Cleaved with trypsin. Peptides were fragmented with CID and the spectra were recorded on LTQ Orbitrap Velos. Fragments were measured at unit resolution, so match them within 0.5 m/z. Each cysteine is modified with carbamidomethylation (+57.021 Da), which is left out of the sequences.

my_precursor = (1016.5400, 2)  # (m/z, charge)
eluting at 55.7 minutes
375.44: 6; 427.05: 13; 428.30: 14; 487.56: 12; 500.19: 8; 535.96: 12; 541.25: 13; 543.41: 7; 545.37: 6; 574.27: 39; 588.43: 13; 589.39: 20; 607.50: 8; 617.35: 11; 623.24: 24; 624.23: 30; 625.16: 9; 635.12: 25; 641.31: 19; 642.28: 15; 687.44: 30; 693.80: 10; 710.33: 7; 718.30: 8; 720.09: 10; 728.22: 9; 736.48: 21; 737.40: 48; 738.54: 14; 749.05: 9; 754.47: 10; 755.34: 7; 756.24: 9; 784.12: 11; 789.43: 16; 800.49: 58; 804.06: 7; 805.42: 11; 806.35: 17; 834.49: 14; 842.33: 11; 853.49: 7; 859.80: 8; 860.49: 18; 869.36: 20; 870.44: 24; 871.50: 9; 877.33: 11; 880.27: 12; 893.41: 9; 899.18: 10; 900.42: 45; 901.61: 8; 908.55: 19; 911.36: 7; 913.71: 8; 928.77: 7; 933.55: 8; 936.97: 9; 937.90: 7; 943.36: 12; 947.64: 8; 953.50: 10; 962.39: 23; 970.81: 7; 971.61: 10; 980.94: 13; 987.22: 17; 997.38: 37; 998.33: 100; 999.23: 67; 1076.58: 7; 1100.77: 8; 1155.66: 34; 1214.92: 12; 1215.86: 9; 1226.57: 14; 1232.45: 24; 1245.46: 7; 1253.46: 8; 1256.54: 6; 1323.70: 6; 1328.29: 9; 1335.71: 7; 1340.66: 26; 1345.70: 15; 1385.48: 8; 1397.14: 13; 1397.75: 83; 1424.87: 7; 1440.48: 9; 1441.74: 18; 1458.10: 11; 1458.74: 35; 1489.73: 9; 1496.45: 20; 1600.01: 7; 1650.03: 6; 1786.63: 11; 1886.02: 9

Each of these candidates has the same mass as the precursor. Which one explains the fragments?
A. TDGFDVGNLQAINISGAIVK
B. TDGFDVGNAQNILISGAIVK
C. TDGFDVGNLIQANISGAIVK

Best fit: B

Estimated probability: 99%
Explained peaks: {"y6": 574.27, "b6": 635.12, "y7": 687.44, "y15 2+": 749.05, "y8": 800.49, "b8 or y16 2+": 806.35, "b9": 877.33, "y18 2+": 908.55, "y9": 913.71, "y11": 1155.66, "y12": 1226.57, "b12": 1232.45, "y13-NH3": 1323.70, "y13": 1340.66, "b13": 1345.70, "y14": 1397.75, "b14": 1458.74, "b19": 1886.02}